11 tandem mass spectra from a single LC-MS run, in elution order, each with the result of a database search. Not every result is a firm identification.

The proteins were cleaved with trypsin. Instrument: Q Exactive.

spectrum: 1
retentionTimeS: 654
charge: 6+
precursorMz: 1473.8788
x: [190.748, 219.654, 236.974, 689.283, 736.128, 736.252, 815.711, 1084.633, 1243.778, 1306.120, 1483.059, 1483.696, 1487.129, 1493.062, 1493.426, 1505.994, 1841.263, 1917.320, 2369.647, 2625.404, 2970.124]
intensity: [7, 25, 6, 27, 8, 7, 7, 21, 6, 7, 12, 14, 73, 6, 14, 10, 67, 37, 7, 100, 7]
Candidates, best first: no peptide assigned
Observed mass: 8837.229 Da

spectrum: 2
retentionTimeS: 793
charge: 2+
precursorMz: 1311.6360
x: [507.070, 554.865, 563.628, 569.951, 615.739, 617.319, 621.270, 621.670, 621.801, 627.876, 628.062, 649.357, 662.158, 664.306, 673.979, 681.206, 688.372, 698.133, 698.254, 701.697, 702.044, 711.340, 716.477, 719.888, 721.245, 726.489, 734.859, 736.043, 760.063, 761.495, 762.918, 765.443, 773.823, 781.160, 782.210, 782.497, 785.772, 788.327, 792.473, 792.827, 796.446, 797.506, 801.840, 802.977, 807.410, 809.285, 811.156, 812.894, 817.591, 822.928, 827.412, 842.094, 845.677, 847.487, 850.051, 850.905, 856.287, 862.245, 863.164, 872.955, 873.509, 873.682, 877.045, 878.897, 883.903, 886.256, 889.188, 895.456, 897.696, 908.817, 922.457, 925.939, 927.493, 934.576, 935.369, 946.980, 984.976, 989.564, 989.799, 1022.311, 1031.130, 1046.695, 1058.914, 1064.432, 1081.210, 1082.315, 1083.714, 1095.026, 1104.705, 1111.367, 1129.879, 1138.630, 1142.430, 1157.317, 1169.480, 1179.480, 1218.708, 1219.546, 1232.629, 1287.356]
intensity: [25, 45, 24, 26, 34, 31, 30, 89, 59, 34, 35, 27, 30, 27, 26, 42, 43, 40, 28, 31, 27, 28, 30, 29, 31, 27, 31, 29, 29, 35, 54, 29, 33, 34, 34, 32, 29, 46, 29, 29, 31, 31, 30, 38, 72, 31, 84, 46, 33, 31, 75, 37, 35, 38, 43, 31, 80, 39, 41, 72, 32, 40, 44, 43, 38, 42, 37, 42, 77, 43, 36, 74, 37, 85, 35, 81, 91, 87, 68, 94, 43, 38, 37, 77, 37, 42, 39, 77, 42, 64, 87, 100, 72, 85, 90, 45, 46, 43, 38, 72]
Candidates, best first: unassigned
Observed mass: 2621.257 Da

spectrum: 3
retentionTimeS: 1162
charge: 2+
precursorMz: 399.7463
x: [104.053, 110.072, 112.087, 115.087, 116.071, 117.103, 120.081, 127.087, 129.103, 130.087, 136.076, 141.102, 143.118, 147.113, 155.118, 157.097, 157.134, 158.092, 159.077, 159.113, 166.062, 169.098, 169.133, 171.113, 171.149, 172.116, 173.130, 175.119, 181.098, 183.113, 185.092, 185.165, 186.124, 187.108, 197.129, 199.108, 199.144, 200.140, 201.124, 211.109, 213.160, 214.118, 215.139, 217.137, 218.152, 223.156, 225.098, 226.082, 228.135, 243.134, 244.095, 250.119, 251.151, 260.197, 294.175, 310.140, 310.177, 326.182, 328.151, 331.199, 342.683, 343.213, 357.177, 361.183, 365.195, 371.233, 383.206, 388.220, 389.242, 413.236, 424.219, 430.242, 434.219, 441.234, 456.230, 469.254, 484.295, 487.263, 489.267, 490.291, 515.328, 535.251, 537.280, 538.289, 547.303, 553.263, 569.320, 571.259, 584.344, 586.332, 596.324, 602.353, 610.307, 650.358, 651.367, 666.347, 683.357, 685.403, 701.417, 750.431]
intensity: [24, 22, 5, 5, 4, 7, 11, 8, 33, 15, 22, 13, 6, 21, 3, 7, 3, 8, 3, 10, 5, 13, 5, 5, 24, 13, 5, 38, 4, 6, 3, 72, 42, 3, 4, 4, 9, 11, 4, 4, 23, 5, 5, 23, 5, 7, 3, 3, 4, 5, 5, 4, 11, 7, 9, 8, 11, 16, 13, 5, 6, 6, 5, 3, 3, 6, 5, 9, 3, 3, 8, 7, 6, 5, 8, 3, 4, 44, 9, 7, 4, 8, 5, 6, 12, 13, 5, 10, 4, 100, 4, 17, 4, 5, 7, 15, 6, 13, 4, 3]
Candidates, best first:
  LVVGSPAR 0.95
Formula: C35H63N11O10
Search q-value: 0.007
Observed mass: 797.478 Da
Order not shown by the fragments: P6-A7
Assignments: 175.119 (y1), 343.213 (y3), 430.242 (y4), 487.263 (y5), 586.332 (y6), 685.403 (y7), 213.160 (b2), 158.092 (y1-NH3), 326.182 (y3-NH3), 469.254 (y5-H2O), 185.165 (a2), 112.087 (imm(R-NH3))

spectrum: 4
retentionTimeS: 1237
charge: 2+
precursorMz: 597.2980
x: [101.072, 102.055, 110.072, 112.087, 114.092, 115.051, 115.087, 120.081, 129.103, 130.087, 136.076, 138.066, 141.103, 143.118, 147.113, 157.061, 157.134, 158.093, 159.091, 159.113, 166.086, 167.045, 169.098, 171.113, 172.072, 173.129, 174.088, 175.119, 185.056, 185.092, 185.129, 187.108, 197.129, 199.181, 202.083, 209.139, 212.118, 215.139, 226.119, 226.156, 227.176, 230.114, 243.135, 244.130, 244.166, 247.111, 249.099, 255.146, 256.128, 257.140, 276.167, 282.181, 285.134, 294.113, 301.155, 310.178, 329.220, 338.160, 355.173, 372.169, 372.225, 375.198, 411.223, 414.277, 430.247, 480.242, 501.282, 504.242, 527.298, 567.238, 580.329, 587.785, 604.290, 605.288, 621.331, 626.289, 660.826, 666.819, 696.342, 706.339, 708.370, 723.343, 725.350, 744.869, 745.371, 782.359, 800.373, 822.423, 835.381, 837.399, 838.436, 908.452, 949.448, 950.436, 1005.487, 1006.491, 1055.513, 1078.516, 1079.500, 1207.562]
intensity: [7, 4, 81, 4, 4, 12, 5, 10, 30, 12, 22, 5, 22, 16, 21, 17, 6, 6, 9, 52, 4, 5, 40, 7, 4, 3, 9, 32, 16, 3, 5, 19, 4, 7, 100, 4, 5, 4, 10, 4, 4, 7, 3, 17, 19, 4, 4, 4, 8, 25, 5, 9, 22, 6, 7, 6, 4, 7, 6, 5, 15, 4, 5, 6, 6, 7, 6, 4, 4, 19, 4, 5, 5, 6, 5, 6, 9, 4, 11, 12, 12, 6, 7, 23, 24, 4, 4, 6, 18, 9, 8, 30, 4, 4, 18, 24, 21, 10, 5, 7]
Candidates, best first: none found
Observed mass: 1192.581 Da

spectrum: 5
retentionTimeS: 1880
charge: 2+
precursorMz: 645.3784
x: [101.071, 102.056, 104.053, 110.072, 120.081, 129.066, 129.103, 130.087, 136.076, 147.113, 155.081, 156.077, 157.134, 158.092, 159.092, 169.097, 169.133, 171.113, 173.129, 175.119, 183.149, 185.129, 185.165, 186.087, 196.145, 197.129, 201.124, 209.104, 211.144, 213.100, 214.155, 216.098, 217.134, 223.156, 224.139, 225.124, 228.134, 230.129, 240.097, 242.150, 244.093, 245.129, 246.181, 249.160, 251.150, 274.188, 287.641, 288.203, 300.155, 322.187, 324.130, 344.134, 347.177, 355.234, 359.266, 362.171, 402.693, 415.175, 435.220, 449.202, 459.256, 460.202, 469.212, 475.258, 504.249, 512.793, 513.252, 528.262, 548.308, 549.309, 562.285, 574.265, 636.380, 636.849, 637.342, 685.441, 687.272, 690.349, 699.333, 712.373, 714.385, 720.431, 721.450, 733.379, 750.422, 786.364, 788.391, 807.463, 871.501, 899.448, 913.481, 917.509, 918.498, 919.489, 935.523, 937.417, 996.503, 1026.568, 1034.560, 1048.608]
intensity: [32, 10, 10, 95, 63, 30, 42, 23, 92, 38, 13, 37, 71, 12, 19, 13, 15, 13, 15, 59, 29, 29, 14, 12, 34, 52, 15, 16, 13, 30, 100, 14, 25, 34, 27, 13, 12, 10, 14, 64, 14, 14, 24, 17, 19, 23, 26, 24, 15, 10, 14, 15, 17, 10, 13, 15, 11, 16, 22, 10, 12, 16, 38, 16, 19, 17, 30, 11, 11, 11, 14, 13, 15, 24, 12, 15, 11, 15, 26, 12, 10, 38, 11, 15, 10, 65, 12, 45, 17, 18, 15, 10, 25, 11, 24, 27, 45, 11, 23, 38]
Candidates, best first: unassigned
Observed mass: 1288.742 Da

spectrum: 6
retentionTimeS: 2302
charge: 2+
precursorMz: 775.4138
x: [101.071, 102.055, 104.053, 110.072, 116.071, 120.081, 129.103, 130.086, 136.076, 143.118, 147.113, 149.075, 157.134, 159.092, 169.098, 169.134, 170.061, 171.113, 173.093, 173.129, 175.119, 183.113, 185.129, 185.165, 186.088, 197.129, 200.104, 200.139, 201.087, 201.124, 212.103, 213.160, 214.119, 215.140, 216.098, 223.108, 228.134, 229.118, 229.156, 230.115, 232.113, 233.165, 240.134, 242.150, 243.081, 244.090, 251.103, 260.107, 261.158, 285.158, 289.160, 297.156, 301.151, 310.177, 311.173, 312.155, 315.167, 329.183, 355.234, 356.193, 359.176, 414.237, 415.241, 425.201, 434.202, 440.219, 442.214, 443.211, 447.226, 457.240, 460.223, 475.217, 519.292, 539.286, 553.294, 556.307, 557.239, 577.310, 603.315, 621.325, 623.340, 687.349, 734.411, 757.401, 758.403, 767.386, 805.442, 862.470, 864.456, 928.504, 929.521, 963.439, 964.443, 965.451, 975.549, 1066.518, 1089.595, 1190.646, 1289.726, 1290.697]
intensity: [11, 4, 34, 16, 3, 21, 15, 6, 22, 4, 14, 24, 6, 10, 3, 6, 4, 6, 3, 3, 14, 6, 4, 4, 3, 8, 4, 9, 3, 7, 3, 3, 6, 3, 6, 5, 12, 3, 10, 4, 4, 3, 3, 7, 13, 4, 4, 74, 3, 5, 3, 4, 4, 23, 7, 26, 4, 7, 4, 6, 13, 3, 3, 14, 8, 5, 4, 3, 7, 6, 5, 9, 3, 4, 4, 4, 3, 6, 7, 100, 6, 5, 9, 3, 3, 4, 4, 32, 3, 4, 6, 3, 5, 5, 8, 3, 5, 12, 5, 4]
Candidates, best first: no confident match
Observed mass: 1548.813 Da

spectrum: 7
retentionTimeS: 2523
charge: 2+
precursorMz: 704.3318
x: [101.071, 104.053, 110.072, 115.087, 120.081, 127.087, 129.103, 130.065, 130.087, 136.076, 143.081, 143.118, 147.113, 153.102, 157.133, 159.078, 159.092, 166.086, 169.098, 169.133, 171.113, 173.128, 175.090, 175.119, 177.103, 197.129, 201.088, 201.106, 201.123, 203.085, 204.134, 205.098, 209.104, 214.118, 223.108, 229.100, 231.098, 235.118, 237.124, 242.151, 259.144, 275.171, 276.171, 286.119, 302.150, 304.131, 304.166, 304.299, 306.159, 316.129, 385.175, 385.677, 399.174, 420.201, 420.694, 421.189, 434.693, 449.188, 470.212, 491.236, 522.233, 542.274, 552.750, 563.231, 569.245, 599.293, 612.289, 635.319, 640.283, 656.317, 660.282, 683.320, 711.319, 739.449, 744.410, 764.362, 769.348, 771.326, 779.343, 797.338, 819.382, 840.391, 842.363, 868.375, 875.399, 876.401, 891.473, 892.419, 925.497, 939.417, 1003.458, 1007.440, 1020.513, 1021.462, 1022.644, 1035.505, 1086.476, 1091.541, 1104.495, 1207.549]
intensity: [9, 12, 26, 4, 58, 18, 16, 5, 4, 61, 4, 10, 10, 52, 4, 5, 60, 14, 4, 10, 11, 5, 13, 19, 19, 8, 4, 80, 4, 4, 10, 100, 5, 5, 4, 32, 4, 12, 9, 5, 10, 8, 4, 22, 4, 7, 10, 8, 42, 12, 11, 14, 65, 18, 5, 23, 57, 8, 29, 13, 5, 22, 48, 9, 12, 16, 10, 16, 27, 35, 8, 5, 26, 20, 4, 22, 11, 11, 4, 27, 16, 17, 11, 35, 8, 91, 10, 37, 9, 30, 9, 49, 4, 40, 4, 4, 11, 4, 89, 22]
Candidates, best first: no peptide assigned
Observed mass: 1406.649 Da
Several fragments fit a peptide of similar m/z: AMWEQELTDMR [z=2] - 175.119 (y1), 203.085 (b2), 306.159 (y2), 421.189 (y3), 522.233 (y4), 635.319 (y5), 764.362 (y6), 892.419 (y7), 1021.462 (y8), 1207.549 (y9)

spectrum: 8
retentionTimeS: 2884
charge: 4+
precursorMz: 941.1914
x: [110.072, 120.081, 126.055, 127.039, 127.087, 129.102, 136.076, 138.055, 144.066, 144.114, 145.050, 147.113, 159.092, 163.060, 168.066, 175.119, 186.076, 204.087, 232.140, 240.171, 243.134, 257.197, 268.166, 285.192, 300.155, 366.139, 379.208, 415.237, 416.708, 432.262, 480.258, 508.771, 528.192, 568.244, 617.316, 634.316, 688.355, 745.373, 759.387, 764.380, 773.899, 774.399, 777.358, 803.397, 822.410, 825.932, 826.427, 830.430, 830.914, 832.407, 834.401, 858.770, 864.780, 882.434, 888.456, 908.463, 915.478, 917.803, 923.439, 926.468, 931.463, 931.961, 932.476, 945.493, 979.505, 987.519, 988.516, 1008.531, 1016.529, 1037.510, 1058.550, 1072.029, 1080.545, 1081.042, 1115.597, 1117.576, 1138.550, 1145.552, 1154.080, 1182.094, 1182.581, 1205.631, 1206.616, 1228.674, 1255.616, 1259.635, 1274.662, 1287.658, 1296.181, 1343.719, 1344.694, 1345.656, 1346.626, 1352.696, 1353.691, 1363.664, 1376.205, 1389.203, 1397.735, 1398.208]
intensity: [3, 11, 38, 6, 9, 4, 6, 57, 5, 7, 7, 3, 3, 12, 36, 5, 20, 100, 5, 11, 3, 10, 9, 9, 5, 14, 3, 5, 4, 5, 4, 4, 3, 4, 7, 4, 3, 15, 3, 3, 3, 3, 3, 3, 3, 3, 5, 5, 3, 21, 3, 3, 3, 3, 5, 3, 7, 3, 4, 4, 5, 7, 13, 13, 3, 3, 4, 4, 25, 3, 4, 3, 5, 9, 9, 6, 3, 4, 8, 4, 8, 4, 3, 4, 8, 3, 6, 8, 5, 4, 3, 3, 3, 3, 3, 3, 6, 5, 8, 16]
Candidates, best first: no reliable match
Observed mass: 3760.736 Da
Several fragments fit a peptide of similar m/z: IEGVEFFAVNTDAQALR [z=2] - 175.119 (y1), 243.134 (b2), 300.155 (b3), 888.456 (y8), 987.519 (y9), 1205.631 (y11), 1352.696 (y12)

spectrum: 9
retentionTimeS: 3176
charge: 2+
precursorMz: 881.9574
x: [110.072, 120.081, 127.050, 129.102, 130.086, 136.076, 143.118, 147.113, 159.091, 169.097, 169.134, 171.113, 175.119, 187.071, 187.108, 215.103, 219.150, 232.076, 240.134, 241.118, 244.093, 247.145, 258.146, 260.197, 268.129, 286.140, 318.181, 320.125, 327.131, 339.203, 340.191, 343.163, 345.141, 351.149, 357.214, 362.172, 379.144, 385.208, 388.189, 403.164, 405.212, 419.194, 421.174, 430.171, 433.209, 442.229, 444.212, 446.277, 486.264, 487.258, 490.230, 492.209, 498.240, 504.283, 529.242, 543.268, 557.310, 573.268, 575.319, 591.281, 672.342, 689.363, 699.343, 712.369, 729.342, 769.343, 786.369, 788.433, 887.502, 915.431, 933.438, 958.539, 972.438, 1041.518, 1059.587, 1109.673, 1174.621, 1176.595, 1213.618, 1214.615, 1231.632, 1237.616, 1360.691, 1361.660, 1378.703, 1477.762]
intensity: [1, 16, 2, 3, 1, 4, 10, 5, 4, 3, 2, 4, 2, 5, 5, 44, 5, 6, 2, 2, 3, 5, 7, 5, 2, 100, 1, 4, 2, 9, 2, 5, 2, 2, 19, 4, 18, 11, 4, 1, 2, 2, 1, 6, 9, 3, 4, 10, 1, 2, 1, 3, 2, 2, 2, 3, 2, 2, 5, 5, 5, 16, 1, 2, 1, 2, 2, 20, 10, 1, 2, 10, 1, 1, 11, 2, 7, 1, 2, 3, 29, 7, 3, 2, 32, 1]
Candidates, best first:
  VDAVFGDTAVVNEWLK 0.99
Formula: C81H123N19O25
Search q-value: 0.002
Observed mass: 1761.900 Da
Order not shown by the fragments: V1-D2
Assignments: 147.113 (y1), 260.197 (y2), 446.277 (y3), 575.319 (y4), 689.363 (y5), 788.433 (y6), 887.502 (y7), 958.539 (y8), 1059.587 (y9), 1174.621 (y10), 1231.632 (y11), 1378.703 (y12), 1477.762 (y13), 215.103 (b2), 286.140 (b3), 385.208 (b4), 129.102 (y1-H2O), 130.086 (y1-NH3), 557.310 (y4-H2O), 672.342 (y5-NH3), 1213.618 (y11-H2O), 1214.615 (y11-NH3), 1360.691 (y12-H2O), 268.129 (b3-H2O), 187.108 (a2), 258.146 (a3), 357.214 (a4), 143.118 (int. AV-CO), 171.113 (int. AV), 187.071 (int. DA), 219.150 (int. VF-CO), 244.093 (int. NE), 247.145 (int. VF), 318.181 (int. AVF), 320.125 (int. FGD), 343.163 (int. VNE), 345.141 (int. GDTA), 419.194 (int. VFGD), 421.174 (int. FGDT), 430.171 (int. NEW), 433.209 (int. DAVF), 442.229 (int. VVNE), 529.242 (int. VNEW), 120.081 (imm(F)), 159.091 (imm(W))

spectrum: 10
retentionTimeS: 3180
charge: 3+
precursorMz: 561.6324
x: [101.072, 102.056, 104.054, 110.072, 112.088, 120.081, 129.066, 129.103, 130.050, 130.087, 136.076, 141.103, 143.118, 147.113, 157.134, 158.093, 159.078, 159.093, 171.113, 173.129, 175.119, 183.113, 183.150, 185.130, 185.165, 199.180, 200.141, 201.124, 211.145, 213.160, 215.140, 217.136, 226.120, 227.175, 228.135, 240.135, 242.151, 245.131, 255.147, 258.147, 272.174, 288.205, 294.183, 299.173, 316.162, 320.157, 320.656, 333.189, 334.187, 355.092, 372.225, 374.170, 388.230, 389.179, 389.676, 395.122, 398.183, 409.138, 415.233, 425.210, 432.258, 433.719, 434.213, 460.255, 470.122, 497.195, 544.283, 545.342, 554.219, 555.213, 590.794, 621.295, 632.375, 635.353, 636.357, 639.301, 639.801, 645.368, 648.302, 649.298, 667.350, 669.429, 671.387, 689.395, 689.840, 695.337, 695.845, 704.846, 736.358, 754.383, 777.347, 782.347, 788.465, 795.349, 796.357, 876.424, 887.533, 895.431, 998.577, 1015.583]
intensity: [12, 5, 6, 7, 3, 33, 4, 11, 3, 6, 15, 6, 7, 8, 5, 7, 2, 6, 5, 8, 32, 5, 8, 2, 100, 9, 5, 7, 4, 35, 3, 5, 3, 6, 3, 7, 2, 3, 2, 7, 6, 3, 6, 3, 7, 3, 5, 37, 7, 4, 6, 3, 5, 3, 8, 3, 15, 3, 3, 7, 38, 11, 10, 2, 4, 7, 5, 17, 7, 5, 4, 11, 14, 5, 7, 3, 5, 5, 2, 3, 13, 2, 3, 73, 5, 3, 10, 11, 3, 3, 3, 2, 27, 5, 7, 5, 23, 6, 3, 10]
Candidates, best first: unidentified
Observed mass: 1681.875 Da

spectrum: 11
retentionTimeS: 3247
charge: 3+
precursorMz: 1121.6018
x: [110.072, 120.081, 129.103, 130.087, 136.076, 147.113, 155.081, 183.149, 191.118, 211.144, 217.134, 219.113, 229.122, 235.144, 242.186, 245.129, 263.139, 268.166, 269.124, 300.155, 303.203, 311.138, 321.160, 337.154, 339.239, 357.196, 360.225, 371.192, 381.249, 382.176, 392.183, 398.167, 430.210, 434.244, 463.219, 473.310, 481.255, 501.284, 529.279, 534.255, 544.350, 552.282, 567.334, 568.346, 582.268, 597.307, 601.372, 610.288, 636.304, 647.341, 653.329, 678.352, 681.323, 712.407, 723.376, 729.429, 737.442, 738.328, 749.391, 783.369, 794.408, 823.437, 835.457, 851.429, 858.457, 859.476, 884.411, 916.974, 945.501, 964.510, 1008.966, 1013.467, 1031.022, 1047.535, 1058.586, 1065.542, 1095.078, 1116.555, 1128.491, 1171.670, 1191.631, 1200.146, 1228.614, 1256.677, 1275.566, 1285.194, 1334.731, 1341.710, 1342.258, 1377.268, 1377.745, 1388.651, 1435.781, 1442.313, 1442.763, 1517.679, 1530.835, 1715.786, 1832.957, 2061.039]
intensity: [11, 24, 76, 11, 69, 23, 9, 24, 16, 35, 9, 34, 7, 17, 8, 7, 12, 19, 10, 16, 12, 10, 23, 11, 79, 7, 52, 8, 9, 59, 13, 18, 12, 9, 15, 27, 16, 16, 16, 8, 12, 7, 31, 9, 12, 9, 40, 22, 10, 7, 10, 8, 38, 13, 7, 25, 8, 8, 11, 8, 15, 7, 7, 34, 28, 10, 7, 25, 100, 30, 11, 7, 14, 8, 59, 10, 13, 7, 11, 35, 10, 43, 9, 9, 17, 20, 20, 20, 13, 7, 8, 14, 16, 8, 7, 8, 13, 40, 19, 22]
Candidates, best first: unassigned
Observed mass: 3361.784 Da